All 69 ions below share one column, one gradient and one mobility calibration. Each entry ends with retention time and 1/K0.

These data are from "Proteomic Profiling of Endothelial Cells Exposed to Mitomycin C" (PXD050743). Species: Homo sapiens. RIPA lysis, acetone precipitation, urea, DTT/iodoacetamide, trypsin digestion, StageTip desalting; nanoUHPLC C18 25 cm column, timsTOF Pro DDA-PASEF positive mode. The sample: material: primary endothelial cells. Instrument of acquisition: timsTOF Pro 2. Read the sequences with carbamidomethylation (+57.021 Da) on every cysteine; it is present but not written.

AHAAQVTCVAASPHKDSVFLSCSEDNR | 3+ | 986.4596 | 19.8 min | 1.102
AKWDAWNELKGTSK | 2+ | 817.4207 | 25.4 min | 1.073
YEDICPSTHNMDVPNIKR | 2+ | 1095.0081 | 23.8 min | 1.206
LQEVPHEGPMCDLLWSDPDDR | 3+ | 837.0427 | 45.7 min | 0.963
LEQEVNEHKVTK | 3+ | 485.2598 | 7.1 min | 0.746
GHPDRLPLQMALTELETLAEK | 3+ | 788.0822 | 61.6 min | 0.906
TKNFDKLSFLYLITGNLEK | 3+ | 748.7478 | 59.1 min | 0.934
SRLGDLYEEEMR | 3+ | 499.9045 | 25.0 min | 0.781
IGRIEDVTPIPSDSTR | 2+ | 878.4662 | 26.4 min | 1.109
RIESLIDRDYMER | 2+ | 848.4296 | 25.2 min | 1.084
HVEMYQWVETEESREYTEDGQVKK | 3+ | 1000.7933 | 29.8 min | 1.153
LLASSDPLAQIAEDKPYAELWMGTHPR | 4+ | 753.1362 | 56.1 min | 0.985
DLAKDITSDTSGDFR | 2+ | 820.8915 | 28.8 min | 1.071
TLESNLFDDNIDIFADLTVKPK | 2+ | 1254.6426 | 61.0 min | 1.405
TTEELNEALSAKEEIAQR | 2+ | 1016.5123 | 26.8 min | 1.197
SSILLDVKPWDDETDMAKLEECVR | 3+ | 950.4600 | 52.9 min | 1.161
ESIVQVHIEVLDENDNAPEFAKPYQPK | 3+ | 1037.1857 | 46.4 min | 1.086
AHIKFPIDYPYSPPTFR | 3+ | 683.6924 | 44.6 min | 0.870
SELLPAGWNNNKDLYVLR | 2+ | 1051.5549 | 47.7 min | 1.225
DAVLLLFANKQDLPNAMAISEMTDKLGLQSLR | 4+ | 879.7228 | 61.7 min | 1.127
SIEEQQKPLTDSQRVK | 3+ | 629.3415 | 20.2 min | 0.872
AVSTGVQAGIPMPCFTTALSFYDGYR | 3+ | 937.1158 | 61.1 min | 1.041
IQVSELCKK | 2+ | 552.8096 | 13.1 min | 0.905
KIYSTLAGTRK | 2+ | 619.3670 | 9.0 min | 0.951
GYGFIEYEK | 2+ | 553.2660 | 27.5 min | 0.904
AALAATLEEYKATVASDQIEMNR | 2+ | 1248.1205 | 45.0 min | 1.405
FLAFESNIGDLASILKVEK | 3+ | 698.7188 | 60.9 min | 0.955
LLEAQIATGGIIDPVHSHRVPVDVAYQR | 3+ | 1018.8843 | 42.8 min | 1.113
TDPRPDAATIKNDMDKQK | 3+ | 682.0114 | 13.5 min | 0.943
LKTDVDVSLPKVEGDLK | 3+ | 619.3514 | 34.1 min | 0.944
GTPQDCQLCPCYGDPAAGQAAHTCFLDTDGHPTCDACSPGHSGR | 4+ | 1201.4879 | 29.1 min | 1.093
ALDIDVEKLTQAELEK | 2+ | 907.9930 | 46.7 min | 1.182
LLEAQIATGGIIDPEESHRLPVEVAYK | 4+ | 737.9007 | 48.6 min | 0.975
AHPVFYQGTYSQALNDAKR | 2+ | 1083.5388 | 24.3 min | 1.273
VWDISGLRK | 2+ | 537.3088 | 25.9 min | 0.888
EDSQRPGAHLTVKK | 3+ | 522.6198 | 7.2 min | 0.816
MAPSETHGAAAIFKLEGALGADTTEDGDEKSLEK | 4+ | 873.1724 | 42.6 min | 1.112
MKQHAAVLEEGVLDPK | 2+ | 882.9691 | 21.8 min | 1.157
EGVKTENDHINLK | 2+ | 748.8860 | 10.7 min | 1.018
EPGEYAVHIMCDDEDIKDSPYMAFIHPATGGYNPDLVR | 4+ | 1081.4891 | 53.6 min | 1.141
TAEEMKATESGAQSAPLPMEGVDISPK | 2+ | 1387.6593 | 36.4 min | 1.355
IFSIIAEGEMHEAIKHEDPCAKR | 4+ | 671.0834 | 31.7 min | 0.936
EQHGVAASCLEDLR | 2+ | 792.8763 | 21.7 min | 1.050
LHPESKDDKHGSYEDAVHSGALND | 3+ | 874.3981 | 11.7 min | 0.981
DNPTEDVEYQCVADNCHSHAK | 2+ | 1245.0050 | 15.0 min | 1.249
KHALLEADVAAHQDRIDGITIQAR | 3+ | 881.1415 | 28.6 min | 1.031
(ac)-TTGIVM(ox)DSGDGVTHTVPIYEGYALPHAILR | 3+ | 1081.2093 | 54.4 min | 1.297
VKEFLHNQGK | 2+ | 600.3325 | 7.9 min | 0.920
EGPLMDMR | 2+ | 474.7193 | 22.2 min | 0.799
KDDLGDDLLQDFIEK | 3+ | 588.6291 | 55.1 min | 0.792
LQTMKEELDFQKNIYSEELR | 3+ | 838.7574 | 37.7 min | 1.005
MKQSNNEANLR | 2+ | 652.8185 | 6.6 min | 0.967
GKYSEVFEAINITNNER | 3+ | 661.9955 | 38.9 min | 0.932
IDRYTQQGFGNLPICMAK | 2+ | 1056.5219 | 39.7 min | 1.213
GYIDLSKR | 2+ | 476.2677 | 15.0 min | 0.828
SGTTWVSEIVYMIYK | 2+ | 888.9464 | 63.2 min | 1.112
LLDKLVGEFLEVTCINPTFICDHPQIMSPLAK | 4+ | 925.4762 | 62.6 min | 1.099
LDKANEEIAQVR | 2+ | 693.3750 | 13.4 min | 0.999
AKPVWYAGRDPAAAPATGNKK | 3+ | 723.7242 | 14.2 min | 1.003
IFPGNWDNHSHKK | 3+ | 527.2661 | 13.0 min | 0.781
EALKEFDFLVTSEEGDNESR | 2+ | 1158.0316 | 46.2 min | 1.279
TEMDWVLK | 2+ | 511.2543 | 36.4 min | 0.849
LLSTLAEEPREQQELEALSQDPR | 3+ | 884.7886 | 40.2 min | 1.088
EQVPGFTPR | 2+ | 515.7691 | 19.6 min | 0.854
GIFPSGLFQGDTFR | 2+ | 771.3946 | 56.8 min | 1.037
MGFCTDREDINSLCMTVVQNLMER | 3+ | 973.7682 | 59.3 min | 1.046
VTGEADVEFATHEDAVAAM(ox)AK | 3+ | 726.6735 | 31.0 min | 1.008
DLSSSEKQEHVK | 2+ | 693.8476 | 6.6 min | 0.992
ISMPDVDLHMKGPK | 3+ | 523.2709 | 31.4 min | 0.809